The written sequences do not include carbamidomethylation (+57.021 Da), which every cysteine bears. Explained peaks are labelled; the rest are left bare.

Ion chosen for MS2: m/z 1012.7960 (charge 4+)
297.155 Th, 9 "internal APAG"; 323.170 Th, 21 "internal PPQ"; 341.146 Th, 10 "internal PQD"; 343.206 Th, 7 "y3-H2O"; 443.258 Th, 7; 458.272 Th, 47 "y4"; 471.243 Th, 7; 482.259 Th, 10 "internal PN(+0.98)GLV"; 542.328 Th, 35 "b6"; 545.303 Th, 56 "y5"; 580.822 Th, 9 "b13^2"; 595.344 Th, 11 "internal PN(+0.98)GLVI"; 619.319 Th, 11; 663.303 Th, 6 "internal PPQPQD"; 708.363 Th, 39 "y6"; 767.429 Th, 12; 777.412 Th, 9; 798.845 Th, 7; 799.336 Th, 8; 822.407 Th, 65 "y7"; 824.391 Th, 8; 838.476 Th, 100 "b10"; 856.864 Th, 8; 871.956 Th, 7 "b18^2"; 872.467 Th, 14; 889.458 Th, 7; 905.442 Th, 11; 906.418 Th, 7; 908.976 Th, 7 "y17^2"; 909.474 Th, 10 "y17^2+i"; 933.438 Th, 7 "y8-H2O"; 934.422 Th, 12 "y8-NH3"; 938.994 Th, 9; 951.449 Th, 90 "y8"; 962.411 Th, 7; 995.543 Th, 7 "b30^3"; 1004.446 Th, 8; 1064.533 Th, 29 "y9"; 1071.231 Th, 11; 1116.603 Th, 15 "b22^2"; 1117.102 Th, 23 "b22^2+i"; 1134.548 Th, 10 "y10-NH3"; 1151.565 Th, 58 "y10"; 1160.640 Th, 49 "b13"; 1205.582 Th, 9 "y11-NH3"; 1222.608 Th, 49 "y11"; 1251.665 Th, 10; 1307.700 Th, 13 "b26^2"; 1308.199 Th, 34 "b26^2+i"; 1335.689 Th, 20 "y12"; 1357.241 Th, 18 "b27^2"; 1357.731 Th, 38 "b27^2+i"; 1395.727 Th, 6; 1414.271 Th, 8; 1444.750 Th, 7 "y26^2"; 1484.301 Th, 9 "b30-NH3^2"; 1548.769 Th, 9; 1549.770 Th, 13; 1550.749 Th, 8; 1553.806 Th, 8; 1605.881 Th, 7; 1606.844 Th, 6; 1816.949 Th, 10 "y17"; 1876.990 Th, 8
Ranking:
#1 VKATAAPAGAPPQPQDLEFTKLPN(+0.98)GLVIASLENYSPVSR (likely)
Measured neutral mass: 4047.155 Da

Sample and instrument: The study covers Homo sapiens and Mus musculus. Enzyme: trypsin. Analysis was carried out on Q Exactive.